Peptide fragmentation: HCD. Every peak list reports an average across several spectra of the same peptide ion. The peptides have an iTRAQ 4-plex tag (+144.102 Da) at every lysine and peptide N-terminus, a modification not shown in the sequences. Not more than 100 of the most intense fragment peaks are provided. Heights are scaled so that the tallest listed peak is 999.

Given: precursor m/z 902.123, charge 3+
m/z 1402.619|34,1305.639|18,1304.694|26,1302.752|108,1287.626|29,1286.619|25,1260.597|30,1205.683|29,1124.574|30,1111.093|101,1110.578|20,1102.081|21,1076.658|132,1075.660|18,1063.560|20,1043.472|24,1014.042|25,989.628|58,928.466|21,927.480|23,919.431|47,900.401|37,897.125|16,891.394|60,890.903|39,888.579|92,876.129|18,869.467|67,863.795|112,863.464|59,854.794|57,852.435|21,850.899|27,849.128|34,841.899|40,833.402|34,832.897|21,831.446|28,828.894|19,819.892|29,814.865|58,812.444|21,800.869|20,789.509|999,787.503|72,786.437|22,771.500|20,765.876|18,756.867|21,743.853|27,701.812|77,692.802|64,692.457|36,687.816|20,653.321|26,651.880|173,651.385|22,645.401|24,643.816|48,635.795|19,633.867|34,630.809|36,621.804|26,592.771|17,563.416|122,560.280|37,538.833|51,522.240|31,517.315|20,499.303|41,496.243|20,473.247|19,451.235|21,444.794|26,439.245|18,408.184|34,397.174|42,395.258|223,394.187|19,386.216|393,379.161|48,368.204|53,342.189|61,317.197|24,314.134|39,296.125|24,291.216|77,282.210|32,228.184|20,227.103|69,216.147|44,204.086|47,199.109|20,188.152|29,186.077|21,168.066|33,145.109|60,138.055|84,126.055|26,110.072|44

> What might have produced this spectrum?
ATS[Phospho]PPHLDGTSNPESTVPEKK
Confidence in the match: 99%

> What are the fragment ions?
y4 (789.509), b3-98 (386.216), y4^2 (395.258), y9^2 (651.880), y7 (1076.658), y2 (563.416), y9 (1302.752), y18^2 (1111.093), y5 (888.579), b12^2 (701.812), y1 (291.216), int(PE) (227.103), precursor-98^3 (869.467), b12-18^2 (692.802), intact tag (145.109), b14^2 (814.865), y6 (989.628), y7^2 (538.833), b1 (216.147), H immonium (110.072), int(PEK) (499.303), int(PES) (314.134), int(PPHLD) (560.280), y3 (692.457), b12 (1402.619), b6^2 (408.184), y2^2 (282.210), b8^2 (522.240), a1 (188.152), y5^2 (444.794), y16^2 (1014.042), b8 (1043.472), b2 (317.197), int(PES-18) (296.125), y18-18^2 (1102.081), y4-18 (771.500), int(PE-28) (199.109), b8-98^2 (473.247), b14-98^2 (765.876)

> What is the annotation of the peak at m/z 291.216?
It is y1 at m/z 291.216: the last residue (K), charge 1+.

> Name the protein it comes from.
Protein PML (Pml, Q60953), residues 526 to 546.

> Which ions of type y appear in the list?
y1, y2, y3, y4, y5, y6, y7, y9, y16 and y18.

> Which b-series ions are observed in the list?
b1, b2, b6, b8, b12 and b14.